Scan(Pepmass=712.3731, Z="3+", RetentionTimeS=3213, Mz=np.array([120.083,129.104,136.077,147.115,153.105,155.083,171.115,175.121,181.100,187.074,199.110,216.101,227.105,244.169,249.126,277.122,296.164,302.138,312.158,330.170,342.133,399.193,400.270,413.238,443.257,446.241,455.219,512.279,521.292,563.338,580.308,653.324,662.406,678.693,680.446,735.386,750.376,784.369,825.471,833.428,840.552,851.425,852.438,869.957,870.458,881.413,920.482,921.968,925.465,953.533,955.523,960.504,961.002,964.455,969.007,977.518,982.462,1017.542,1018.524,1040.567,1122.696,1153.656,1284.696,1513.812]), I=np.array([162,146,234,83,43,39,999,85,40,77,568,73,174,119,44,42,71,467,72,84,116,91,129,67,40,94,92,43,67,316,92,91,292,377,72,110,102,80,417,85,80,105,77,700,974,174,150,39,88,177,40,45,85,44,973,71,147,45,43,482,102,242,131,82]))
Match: TPPTPEDLMLSQYVYRPK
How sure: 0.99
Modifications: none
Elemental formula: C97H151N23O29S
Calculated monoisotopic mass: 2134.0769 Da
Protein: Outer kinetochore KNL1 complex subunit KNL1 (KNL1, Q8NG31)
Location: 1925-1942
Neutral mass: 2134.097 Da
Peak identities: 129.10 y1-H2O, 136.08 immonium Y, 147.12 y1, 171.12 a2, 181.10 b2-H2O, 199.11 b2, 216.10 internal SQ, 227.11 internal PE, 244.17 y2, 296.16 b3, 342.13 internal PED, 400.27 y3, 413.24 y6²⁺, 455.22 internal PEDL, 512.28 y8-NH3²⁺, 563.34 y4, 653.32 internal PTPEDL, 662.41 y5, 678.69 y17³⁺, 825.47 y6, 851.43 b8, 869.96 y14²⁺, 870.46 y14²⁺ iso1, 920.48 y15²⁺, 953.53 y7, 964.46 b9-H2O, 969.01 y16²⁺, 982.46 b9, 1017.54 y17²⁺, 1040.57 y8, 1153.66 y9, 1284.70 y10

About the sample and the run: Biological source: Homo sapiens. How were the ions fragmented? By HCD.